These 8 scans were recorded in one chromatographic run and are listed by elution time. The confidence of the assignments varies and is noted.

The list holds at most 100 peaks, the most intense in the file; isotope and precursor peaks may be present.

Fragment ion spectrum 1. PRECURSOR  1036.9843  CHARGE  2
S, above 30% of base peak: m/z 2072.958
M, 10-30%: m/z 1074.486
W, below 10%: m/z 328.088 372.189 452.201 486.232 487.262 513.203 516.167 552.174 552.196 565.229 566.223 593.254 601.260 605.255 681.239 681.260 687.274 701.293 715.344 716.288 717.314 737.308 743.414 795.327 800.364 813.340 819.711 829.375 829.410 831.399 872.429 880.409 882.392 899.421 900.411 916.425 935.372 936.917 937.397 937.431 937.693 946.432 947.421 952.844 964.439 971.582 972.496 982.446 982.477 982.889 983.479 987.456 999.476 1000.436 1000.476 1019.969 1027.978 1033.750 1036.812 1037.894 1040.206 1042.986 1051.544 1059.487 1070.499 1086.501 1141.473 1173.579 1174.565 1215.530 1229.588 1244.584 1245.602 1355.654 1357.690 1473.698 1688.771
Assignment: SIN[+0.9840]GNNDLAVSASNNNTPNR
ID confidence: 0.40
Also possible: SINGNN[+0.9840]DLAVSASNNNTPNR (0.10); SINGN[+0.9840]NDLAVSASNNNTPNR (0.10)
Peak identities for the first candidate: 487.262 = y4, 715.344 = y6, 829.410 = y7, 916.425 = y8, 987.456 = y9, 1074.486 = y10, 1173.579 = y11, 1357.690 = y13, 936.917 = y18^2+, 601.260 = b6, 716.288 = b7, 829.375 = b8, 900.411 = b9, 999.476 = b10, 1086.501 = b11, 1244.584 = b13, 882.392 = b9-H2O, 982.446 = b10-NH3, 1027.978 = prec-H2O^2+, 1000.476 = b10 isotope

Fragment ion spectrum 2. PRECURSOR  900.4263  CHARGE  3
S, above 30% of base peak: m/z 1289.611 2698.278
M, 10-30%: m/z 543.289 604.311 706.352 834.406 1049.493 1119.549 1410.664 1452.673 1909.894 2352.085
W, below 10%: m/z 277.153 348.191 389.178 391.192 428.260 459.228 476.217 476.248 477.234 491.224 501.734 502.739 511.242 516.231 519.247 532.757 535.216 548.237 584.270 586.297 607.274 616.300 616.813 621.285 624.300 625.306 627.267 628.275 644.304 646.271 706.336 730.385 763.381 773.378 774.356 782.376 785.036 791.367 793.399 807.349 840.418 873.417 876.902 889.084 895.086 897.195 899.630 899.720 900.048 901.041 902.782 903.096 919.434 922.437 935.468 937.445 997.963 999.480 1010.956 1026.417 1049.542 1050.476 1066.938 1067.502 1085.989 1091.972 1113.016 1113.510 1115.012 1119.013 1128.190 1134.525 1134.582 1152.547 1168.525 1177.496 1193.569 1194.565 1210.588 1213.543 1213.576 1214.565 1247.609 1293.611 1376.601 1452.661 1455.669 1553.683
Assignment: unknown

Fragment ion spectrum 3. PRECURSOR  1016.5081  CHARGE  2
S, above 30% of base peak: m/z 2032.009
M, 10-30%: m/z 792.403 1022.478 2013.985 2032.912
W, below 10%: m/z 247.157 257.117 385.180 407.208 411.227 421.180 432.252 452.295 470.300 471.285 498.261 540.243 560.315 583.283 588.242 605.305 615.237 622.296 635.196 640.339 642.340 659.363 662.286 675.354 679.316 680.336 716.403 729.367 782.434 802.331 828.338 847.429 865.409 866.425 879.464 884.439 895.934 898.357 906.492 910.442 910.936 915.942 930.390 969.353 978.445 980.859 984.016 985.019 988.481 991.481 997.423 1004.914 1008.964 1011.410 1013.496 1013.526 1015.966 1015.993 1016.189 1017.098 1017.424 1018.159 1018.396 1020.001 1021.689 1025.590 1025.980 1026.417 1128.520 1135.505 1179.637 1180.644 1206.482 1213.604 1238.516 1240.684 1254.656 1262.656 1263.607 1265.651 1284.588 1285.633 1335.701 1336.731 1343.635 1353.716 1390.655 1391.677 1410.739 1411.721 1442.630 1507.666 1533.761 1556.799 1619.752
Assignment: LVSLGNGQN[+0.9840]ENIIGNTMTR
ID confidence: 0.85
Also possible: LVSLGN[+0.9840]GQNENIIGNTMTR (0.05)
Formula: C83H142N26O31S
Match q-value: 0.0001
Peak identities for the first candidate: 407.208 = y3, 622.296 = y5, 679.316 = y6, 792.403 = y7, 1263.607 = y11, 1391.677 = y12, 1619.752 = y15, 910.442 = y17^2+, 470.300 = b5, 884.439 = b9, 1013.496 = b10, 1353.716 = b13, 1410.739 = b14, 662.286 = y6-NH3, 452.295 = b5-H2O, 866.425 = b9-H2O, 1335.701 = b13-H2O, 910.936 = y17^2+ isotope

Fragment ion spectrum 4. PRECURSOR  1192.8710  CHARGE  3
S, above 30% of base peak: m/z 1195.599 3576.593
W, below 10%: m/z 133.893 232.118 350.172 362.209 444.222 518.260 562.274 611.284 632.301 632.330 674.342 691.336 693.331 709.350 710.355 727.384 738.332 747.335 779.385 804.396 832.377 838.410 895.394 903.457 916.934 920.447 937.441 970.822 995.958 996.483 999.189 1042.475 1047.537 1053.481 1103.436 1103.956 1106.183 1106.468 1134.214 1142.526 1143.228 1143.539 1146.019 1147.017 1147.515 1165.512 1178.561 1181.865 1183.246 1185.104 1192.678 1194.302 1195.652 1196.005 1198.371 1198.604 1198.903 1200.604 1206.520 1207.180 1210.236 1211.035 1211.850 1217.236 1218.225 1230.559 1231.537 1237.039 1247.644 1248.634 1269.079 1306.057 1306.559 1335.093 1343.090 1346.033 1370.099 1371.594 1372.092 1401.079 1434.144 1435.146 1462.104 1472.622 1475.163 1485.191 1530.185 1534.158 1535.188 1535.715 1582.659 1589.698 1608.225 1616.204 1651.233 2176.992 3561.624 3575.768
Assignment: NFTFTVQKPEYDNFTGTNADGSTFDFNGNTAR
ID confidence: 0.60
Peak identities: 518.260 = y5, 632.301 = y6, 779.385 = y7, 1142.526 = y10, 1472.622 = y14, 1306.057 = y24^2+, 1370.099 = y25^2+, 1434.144 = y26^2+, 1534.158 = y28^2+, 611.284 = b5, 838.410 = b7, 916.934 = b15^2+, 995.958 = b17^2+, 1146.019 = b20^2+, 1530.185 = b27^2+, 444.222 = y4-NH3, 1475.163 = y27-NH3^2+, 693.331 = b6-NH3, 1165.512 = b21-H2O^2+, 3576.593 = prec, 1306.559 = y24^2+ isotope

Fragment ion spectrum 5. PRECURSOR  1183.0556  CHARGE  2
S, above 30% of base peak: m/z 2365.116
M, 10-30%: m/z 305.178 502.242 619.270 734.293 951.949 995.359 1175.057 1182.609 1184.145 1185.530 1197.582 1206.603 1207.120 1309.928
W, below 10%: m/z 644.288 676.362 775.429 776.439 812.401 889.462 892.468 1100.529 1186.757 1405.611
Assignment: FDN[+0.9840]GLADTNDLVEADVEQLSAK
ID confidence: 0.55
Peak identities: 305.178 = y3, 889.462 = y8, 619.270 = b6, 734.293 = b7, 1405.611 = b13, 1100.529 = y21-H2O^2+

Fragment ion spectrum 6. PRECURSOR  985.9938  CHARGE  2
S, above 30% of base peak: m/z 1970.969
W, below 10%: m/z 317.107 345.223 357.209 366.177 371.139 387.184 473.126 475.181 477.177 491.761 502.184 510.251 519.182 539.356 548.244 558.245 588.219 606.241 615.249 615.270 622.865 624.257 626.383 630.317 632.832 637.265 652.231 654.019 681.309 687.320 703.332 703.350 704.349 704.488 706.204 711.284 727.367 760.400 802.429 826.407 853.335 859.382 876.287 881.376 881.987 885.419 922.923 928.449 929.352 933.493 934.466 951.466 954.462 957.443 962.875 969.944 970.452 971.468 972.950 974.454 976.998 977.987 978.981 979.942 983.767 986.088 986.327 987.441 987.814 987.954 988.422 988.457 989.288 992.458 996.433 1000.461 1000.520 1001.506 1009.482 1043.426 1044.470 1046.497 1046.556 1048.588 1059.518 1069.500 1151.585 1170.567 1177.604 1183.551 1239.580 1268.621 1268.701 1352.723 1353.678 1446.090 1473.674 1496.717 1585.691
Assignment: C[+57.0215]N[-17.0265]LMLDKIPTVPMAQEK
ID confidence: 0.35
Peak identities: 703.350 = y6, 802.429 = y7, 1000.520 = y9, 371.139 = b3, 502.184 = b4, 615.270 = b5, 971.468 = b8, 1496.717 = b13, 387.184 = y3-NH3, 491.761 = y9-H2O^2+, 954.462 = b8-NH3, 1151.585 = b10-H2O, 976.998 = prec-H2O^2+

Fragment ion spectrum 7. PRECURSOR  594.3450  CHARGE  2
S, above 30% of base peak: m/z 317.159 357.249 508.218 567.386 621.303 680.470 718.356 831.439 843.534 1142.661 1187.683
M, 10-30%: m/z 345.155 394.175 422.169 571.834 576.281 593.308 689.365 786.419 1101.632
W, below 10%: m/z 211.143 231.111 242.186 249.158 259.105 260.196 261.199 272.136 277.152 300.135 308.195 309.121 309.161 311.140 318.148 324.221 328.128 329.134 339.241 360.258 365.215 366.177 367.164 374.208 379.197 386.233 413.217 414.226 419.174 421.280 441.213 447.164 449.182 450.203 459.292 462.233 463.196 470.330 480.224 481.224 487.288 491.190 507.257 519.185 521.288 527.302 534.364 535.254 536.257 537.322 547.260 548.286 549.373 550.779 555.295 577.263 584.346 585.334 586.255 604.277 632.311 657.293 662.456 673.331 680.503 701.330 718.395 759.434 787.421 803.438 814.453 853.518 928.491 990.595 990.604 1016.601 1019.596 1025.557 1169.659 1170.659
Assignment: NT[-18.0106]FYLPIPLK
ID confidence: 0.90
Formula: C60H90N12O13
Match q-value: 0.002
Peak identities: 260.196 = y2, 357.249 = y3, 470.330 = y4, 567.386 = y5, 680.470 = y6, 843.534 = y7, 990.604 = y8, 537.322 = y9^2+, 345.155 = b3, 508.218 = b4, 621.303 = b5, 718.356 = b6, 831.439 = b7, 928.491 = b8, 242.186 = y2-H2O, 339.241 = y3-H2O, 487.288 = y8-NH3^2+, 328.128 = b3-NH3, 491.190 = b4-NH3, 604.277 = b5-NH3, 701.330 = b6-NH3, 317.159 = a3, 480.224 = a4, 593.308 = a5, 585.334 = prec-H2O^2+, 1187.683 = prec, 211.143 = internal LP, 231.111 = internal T[-18.0106]F, 249.158 = internal YL-CO, 277.152 = internal YL, 308.195 = internal PIP, 311.140 = internal FY, 374.208 = internal YLP, 394.175 = internal T[-18.0106]FY, 421.280 = internal LPIP, 507.257 = internal T[-18.0106]FYL, 481.224 = a4 isotope

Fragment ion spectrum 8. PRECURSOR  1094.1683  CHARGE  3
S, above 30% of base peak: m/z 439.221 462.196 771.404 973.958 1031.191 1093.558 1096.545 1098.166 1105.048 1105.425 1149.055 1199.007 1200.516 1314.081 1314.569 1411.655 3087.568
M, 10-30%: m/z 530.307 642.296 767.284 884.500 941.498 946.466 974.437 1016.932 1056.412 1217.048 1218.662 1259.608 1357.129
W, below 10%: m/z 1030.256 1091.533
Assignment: GLGGATSINLGYIGEQANPFTYAYGGDMN[+0.9840]GDR
ID confidence: 0.45
Also possible: GLGGATSINLGYIGEQANPFTYAYGGDMNGDR[+0.9840] (0.10)
Peak identities for the first candidate: 462.196 = y4, 1056.412 = y10, 1199.007 = y22^2+, 771.404 = b9, 884.500 = b10, 941.498 = b11, 439.221 = b6-H2O

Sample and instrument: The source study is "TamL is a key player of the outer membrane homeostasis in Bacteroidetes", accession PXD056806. The sample was obtained from Flavobacterium johnsoniae. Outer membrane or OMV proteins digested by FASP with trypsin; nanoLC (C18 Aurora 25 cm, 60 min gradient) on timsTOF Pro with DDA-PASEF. Recorded for this sample: medium: CYE medium. Enzymatic digestion was performed using trypsin. The instrument used was timsTOF Pro.